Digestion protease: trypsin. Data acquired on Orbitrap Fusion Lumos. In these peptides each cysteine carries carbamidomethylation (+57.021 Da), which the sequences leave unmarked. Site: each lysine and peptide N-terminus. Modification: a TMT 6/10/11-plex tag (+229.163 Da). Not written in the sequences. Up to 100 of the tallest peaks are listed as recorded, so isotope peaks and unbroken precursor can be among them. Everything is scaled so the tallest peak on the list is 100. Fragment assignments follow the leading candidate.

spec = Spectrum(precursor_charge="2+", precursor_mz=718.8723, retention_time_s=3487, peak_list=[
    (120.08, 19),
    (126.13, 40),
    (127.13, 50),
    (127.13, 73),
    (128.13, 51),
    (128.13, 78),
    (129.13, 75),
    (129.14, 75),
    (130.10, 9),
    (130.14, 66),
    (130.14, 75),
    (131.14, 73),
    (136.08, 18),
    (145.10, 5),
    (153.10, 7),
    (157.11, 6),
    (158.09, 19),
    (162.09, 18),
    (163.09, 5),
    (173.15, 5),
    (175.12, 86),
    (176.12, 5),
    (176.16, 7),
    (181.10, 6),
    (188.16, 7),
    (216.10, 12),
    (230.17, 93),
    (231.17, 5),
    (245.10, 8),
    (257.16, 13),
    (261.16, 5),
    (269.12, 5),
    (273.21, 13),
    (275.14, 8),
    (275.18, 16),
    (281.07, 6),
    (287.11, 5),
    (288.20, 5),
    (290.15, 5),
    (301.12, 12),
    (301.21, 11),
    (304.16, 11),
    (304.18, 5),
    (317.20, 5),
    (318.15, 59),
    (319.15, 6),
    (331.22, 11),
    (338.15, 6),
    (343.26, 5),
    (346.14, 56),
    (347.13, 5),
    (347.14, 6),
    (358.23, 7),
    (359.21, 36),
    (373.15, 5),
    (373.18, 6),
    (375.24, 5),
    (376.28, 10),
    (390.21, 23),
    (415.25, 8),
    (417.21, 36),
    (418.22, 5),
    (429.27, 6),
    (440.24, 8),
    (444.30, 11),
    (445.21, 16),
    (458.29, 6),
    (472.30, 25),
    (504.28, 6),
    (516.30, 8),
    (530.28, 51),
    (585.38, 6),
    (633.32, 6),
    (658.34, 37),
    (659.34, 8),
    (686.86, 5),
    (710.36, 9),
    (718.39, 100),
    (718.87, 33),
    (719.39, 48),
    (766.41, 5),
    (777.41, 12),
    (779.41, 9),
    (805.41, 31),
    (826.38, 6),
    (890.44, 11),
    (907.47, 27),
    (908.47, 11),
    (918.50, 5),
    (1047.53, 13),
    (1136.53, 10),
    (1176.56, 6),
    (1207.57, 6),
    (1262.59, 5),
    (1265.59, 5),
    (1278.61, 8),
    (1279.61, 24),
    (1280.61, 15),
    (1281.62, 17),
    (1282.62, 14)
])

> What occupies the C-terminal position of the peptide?
It is arginine (R).

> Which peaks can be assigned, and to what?
175.12 [y1+ +R], 390.21 [y3+ +SQ], 779.41 [y6+ +FLE], 907.47 [y7+ +Q], 1136.53 [y9+ +ND], 301.21 [b1+ +A], 415.25 [b2+ +N], 530.28 [b3+ +D], 658.34 [b4+ +Q], 805.41 [b5+ +F], 918.50 [b6+ +L], 1047.53 [b7+ +E], 157.11 [y1-H2O+], 158.09 [y1-NH3+], 373.18 [y3-NH3+], 890.44 [y7-NH3+], 273.21 [a1+], 777.41 [a5+], 710.36 [parent-NH3++], 718.87 [parent++], 120.08 [immonium F], 230.17 [cleaved tag], 126.13 [tag reporter], 127.13 [tag reporter], 127.13 [tag reporter], 128.13 [tag reporter], 128.13 [tag reporter], 129.13 [tag reporter], 129.14 [tag reporter], 130.14 [tag reporter], 130.14 [tag reporter], 131.14 [tag reporter], 176.12 [y1+ iso1], 231.17 [cleaved tag iso1], 659.34 [b4+ iso1], 908.47 [y7+ iso1]

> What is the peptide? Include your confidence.
ANDQFLESQR, firm, 99%

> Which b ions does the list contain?
b1, b2, b3, b4, b5, b6 and b7.

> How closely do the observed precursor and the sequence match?
The computed m/z is 718.8702; the error is therefore +2.9 ppm.

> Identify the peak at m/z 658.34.
The annotation at m/z 658.34 is b4+, which stands for the first 4 residues (ANDQ), charge 1+.